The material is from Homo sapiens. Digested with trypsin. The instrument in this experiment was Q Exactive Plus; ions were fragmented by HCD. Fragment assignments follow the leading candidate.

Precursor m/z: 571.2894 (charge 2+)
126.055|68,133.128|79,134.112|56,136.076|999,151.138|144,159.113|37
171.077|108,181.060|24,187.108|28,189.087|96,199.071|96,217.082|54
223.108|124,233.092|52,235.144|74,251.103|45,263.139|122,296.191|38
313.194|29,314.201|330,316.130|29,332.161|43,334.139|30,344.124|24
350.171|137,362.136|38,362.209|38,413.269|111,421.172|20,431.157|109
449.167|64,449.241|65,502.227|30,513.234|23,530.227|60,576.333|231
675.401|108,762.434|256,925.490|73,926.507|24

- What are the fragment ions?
  y(1)	151.138
y(2)	314.201
y(3)	413.269
y(4)	576.333
y(5)	675.401
y(6)	762.434
y(7)	925.490
b(2)	217.082
y(1)-H2O	133.128
y(1)-NH3	134.112
y(2)-H2O	296.191
b(2)-H2O	199.071
b(3)-H2O	362.136
b(4)-H2O	449.167
a(2)	189.087
internal SV-CO	159.113
internal SV	187.108
internal SY-CO	223.108
internal SY-H2O	233.092
internal VY-CO	235.144
internal SY	251.103
internal VY	263.139
internal YSV-H2O	332.161
internal YSV	350.171
internal VYV	362.209
internal SVYV	449.241
internal YSVY	513.234
Y immonium	136.076

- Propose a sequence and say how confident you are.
  ESYSVYVYK(+4), probability 99%

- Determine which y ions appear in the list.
  y1, y2, y3, y4, y5, y6 and y7.